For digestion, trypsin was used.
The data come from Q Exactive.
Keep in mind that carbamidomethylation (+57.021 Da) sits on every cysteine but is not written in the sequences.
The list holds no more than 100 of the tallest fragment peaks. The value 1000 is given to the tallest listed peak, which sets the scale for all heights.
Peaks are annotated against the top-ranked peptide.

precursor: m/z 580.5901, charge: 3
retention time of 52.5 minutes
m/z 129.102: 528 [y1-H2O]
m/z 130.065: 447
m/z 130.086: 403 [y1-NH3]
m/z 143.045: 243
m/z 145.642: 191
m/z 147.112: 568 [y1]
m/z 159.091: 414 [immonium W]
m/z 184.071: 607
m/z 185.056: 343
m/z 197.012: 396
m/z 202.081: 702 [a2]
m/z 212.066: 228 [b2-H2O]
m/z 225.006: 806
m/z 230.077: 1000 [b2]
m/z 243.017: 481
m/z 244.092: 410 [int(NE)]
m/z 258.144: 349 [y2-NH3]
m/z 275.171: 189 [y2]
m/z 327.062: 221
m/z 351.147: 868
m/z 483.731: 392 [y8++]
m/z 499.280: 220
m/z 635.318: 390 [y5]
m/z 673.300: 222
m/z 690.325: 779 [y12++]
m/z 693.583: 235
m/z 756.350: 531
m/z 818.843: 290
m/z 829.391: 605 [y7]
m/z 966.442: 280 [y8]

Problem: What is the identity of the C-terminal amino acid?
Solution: Lysine [K].

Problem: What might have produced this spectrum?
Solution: NDMNEGLHGHSSWQK (0.99)

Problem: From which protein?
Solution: Trans-sialidase (C3747_268g35, A0A2V2VFM9, Trypanosoma cruzi), residues 253 to 267 (other genes whose proteins hold it: 2).

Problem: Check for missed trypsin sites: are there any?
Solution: No site was missed.

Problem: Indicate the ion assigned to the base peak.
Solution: The ion b2 accounts for m/z 230.077: the first 2 residues (ND), charge 1+.

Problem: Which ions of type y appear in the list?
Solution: y1, y2, y5, y7, y8 and y12.